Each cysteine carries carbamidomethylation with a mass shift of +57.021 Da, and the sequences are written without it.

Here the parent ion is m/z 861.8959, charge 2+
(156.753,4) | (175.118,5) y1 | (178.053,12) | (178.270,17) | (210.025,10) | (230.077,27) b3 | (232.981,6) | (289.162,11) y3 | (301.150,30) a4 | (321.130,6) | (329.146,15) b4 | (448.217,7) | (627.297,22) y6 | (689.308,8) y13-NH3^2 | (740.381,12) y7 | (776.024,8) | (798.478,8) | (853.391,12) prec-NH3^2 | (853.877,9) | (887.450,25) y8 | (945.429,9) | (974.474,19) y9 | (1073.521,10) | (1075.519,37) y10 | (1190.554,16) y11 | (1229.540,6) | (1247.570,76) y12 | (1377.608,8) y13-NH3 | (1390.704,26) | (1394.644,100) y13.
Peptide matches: {"GGDVFGDTSFLSNHGGR": 0.99}
Modifications: none | Formula: C73H107N23O26 | Calculated monoisotopic mass: 1721.7758 Da | Mass error: +0.9 ppm | Bonds covered: 11 of 16 | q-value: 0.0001 | Taxon: Mus musculus | Order not fixed by the main ion series: G1-D3, S12-H14

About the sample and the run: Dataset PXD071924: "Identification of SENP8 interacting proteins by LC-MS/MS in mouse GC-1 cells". Species of origin: Mus musculus. Sample conditions: strain: GC-1 spermatogonial cell line; material: cell lysate; genotype: Flag-SENP8 overexpression; extract: anti-Flag immunoprecipitation, in-gel digest. The proteins underwent trypsin digestion. Spectrometer: Orbitrap Fusion Lumos. The software merged each recognised isotope cluster into one peak at charge 1.